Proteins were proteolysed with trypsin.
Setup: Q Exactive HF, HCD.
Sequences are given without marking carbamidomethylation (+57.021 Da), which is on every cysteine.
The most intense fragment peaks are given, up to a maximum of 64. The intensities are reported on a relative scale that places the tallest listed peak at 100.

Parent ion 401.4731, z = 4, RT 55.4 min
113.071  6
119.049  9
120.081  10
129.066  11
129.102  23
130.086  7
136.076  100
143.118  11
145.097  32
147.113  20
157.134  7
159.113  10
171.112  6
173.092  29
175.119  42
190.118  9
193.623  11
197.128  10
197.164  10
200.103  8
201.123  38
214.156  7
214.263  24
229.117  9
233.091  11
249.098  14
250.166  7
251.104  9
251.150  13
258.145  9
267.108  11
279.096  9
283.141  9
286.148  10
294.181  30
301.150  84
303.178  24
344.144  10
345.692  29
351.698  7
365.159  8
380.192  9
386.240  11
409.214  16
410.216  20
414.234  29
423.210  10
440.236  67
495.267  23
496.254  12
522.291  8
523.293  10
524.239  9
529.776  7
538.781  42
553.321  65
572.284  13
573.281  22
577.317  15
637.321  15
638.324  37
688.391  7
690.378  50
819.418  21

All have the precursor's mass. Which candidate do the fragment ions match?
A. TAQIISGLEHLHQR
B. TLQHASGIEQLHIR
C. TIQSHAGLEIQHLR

A, i.e. TAQIISGLEHLHQR. The b and y ions that match come to 13 for A, 2 for B and 3 for C.

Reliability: 0.99
Peaks accounted for: 143.118 (internal GL-CO), 145.097 (a2), 171.112 (internal GL), 173.092 (b2), 175.119 (y1), 200.103 (internal AQ), 201.123 (internal IS), 249.098 (internal EH-H2O), 251.150 (internal HL), 258.145 (internal ISG), 267.108 (internal EH), 283.141 (b3-H2O), 286.148 (y2-NH3), 301.150 (b3), 303.178 (y2), 345.692 (y5^2), 380.192 (internal LEH), 386.240 (a4), 410.216 (y6^2), 414.234 (b4), 423.210 (y3-NH3), 440.236 (y3), 495.267 (y8^2), 529.776 (y9-H2O^2), 538.781 (y9^2), 553.321 (y4), 690.378 (y5), 819.418 (y6)